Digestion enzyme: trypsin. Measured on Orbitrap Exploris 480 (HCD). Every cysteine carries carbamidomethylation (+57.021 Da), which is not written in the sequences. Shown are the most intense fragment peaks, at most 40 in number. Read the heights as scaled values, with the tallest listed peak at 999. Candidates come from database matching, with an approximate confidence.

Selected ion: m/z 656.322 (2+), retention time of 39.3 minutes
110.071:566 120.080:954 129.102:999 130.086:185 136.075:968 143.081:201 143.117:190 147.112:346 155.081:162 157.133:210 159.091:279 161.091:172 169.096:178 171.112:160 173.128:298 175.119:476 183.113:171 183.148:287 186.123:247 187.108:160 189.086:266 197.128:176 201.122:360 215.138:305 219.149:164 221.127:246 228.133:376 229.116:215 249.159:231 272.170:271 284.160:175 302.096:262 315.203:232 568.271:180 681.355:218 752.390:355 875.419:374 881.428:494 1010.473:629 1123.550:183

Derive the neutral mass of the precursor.
Computed: 1310.629 Da. Method: (m/z − 1.00728) × 2.

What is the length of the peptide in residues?
Its length is 11 residues.

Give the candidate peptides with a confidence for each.
TSIEEAIETYR (0.99)

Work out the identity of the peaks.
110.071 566 ?
120.080 954 ?
129.102 999 ?
130.086 185 ?
136.075 968 imm. Y
143.081 201 ?
143.117 190 ?
147.112 346 ?
155.081 162 ?
157.133 210 ?
159.091 279 ?
161.091 172 a2
169.096 178 ?
171.112 160 ?
173.128 298 ?
175.119 476 y1
183.113 171 ?
183.148 287 ?
186.123 247 ?
187.108 160 ?
189.086 266 b2
197.128 176 ?
201.122 360 ?
215.138 305 ?
219.149 164 ?
221.127 246 ?
228.133 376 ?
229.116 215 ?
249.159 231 ?
272.170 271 ?
284.160 175 b3-18
302.096 262 ?
315.203 232 ?
568.271 180 y4
681.355 218 y5
752.390 355 y6
875.419 374 ?
881.428 494 y7
1010.473 629 y8
1123.550 183 y9

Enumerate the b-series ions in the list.
b2.

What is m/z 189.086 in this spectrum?
Peak at m/z 189.086, assigned b2: the first 2 residues (TS), charge 1+.

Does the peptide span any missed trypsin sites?
No site was missed.